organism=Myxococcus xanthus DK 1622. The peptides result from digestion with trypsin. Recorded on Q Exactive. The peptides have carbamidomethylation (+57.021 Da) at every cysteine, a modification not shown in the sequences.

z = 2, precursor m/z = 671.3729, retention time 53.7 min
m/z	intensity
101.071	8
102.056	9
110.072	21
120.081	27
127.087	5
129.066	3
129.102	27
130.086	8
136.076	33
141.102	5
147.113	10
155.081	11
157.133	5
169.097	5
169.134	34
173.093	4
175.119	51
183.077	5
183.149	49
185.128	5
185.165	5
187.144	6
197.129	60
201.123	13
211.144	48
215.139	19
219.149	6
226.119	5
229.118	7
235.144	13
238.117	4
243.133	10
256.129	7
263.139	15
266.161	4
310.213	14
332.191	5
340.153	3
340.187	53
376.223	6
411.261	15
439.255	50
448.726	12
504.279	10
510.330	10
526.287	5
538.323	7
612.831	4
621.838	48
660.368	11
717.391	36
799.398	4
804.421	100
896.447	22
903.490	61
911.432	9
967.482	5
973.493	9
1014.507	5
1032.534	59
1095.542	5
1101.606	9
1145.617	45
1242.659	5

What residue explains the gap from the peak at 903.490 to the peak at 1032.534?
The observed gap, 129.044, agrees with the residue mass of glutamate (E), 129.043.

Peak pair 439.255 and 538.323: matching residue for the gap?
Observed 99.068, residue mass 99.068, matched to valine (V).

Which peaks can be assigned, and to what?
804.421,y8
903.490,y9
197.129,b2
1032.534,y10
340.187,int. PLE
175.119,y1
439.255,b4
183.149,int. PL-28
211.144,int. PL
621.838,y12^2
1145.617,y11
717.391,y7
169.134,a2
215.139,int. TL
411.261,a4
310.213,b3
201.123,int. VT
660.368,y6
510.330,a5
243.133,int. LE
504.279,y4
102.056,imm(E)
538.323,b5
229.118,int. EV
187.144,int. TL-28
1242.659,y12
526.287,int. PLEVS
612.831,y12-18^2

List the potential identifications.
1. VPLEVSGGVTLDR | 99%

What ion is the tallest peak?
m/z 804.421, ion y8, the last 8 residues (SGGVTLDR), charge 1+.

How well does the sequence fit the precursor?
Taking 671.3723 as the calculated m/z, the error equals +0.9 ppm.